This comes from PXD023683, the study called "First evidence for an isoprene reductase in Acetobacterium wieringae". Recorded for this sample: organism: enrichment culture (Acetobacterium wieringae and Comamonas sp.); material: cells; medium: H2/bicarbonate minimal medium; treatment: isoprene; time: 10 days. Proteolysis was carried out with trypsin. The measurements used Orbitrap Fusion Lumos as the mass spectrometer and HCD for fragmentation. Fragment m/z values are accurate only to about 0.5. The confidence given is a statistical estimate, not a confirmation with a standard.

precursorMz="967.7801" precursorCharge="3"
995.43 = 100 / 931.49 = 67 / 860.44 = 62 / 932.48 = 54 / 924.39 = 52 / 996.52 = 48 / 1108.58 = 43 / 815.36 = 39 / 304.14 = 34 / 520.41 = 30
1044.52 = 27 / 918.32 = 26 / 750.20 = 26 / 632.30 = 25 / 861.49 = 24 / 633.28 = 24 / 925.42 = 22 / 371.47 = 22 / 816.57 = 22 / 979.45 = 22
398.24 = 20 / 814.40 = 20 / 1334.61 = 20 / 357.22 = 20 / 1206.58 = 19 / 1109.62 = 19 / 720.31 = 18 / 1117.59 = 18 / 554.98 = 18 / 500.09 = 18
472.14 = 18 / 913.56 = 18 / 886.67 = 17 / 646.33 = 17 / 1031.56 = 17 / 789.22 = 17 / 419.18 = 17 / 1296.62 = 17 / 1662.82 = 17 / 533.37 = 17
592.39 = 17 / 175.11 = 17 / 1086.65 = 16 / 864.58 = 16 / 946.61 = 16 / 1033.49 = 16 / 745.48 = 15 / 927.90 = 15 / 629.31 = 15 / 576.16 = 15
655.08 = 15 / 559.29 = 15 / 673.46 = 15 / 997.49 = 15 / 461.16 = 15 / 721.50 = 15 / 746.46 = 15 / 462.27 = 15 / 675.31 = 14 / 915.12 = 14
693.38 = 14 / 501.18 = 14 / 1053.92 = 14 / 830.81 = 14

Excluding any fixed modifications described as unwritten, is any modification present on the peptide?
Yes. On the peptide: oxidation on M23.

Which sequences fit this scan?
{"AVGFDAALGEVSTGQSDGMIAGM[Oxidation]SITDER": 0.99}

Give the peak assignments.
995.43 y9
931.49 b10
924.39 y8
996.52 y9 13C
1108.58 y10
304.14 y2
520.41 y4
750.20 y14^2
632.30 b7
633.28 y5
925.42 y8 13C
357.22 b4-H2O
1206.58 y24^2
1109.62 y10 13C
720.31 y6
1117.59 b12
554.98 y10^2
472.14 b5-H2O
419.18 y3
1296.62 y12
1662.82 b18
175.11 y1
745.48 b8
629.31 b14-H2O^2
559.29 b12^2
693.38 b15-H2O^2

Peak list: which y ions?
y1, y2, y3, y4, y5, y6, y8, y9, y10, y12, y14 and y24.

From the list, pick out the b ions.
b7, b8, b10, b12 and b18.

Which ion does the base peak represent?
m/z 995.43, ion y9, the last 9 residues (AGMSITDER), charge 1+.